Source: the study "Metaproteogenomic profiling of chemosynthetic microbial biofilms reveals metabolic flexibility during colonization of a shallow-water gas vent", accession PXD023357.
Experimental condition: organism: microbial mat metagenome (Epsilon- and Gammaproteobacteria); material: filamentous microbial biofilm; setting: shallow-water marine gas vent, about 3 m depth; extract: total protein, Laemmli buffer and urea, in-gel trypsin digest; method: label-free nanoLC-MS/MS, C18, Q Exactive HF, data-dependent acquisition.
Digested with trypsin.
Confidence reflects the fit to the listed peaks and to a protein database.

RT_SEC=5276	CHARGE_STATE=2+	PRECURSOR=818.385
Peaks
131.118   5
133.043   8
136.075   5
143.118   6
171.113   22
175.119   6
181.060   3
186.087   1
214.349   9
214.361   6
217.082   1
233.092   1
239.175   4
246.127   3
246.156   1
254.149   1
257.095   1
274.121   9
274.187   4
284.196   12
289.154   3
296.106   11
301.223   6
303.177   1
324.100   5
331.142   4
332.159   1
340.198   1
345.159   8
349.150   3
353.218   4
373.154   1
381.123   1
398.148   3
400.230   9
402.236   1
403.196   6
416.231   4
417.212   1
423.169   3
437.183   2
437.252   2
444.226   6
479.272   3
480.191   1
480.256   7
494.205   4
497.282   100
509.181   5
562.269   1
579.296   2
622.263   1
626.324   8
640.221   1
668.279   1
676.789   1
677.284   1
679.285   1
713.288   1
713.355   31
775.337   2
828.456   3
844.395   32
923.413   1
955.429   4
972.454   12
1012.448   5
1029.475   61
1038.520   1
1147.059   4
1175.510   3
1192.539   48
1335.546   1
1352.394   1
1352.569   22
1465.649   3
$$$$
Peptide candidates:
1. VALC[Carbamidomethyl]YGQMSEPPGAR [near certain]
PTMs: carbamidomethylation on C4 | Explained intensity: 84% | Bond coverage: 13 of 14 | Residues whose order the peaks leave open: V1-A2
Peak labels: 175.119: y1 +R, 246.156: y2 +A, 303.177: y3 +G, 400.230: y4 +P, 497.282: y5 +P, 626.324: y6 +E, 713.355: y7 +S, 844.395: y8 +M, 972.454: y9 +Q, 1029.475: y10 +G, 1192.539: y11 +Y, 1352.569: y12 +C[Carbamidomethyl], 676.789: y12^2+, 1465.649: y13 +L, 171.113: b2 +VA, 284.196: b3 +L, 444.226: b4 +C[Carbamidomethyl], 923.413: b8, 480.256: y5-17, 955.429: y9-17, 1012.448: y10-17, 1175.510: y11-17, 1335.546: y12-17, 668.279: y12-17^2+, 775.337: b7-17, 143.118: a2, 416.231: a4, 186.087: int. GQ, 217.082: int. SE, 246.127: int. LC[Carbamidomethyl]-28, 274.121: int. LC[Carbamidomethyl], 296.106: int. C[Carbamidomethyl]Y-28, 324.100: int. C[Carbamidomethyl]Y, 345.159: int. ALC[Carbamidomethyl], 349.150: int. YGQ, 381.123: int. C[Carbamidomethyl]YG, 437.183: int. LC[Carbamidomethyl]Y, 480.191: int. YGQM, 494.205: int. LC[Carbamidomethyl]YG, 509.181: int. C[Carbamidomethyl]YGQ, 133.043: immonium C(cam), 136.075: immonium Y, 677.284: y12^2+ 13C